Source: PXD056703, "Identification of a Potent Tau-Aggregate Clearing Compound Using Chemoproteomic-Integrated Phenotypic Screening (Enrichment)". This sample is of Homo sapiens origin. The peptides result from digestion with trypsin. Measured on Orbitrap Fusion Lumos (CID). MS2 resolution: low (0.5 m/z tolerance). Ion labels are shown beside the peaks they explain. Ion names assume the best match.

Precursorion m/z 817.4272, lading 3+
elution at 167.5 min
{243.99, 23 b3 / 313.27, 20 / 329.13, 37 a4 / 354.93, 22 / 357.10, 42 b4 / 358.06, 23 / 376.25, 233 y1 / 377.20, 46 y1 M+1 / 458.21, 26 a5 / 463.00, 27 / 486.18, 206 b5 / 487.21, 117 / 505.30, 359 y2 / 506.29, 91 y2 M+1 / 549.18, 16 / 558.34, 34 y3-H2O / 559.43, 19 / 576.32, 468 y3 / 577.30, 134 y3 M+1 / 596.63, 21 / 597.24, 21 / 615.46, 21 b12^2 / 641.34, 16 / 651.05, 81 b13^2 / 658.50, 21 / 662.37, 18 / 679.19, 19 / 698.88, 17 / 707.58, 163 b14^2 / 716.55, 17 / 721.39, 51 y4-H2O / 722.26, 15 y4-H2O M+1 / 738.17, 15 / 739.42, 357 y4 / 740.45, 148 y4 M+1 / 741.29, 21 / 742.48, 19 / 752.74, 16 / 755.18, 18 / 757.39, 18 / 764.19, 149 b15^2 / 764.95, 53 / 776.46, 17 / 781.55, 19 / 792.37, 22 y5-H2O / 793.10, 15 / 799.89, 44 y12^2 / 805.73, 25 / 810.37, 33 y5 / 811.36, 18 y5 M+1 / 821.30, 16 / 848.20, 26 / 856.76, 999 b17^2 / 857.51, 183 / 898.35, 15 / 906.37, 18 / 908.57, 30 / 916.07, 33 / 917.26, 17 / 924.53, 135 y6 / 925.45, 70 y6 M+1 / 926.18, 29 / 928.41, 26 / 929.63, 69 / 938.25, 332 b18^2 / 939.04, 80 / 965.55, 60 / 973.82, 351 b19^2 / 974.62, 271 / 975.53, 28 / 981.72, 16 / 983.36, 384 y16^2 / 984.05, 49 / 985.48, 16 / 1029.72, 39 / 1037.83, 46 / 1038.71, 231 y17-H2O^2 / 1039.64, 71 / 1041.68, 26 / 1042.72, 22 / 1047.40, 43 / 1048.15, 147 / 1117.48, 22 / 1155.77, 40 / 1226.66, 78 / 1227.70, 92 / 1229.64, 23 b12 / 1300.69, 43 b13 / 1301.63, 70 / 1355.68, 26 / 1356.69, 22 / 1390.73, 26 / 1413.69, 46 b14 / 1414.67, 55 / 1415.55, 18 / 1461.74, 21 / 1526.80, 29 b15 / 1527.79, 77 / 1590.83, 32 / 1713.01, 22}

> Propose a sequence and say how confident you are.
DAGIEPGPDTYLALLNAYAEK[TMT6plex]
Chance of being right: 0.99

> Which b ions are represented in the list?
b3, b4, b5, b12, b13, b14, b15, b17, b18 and b19.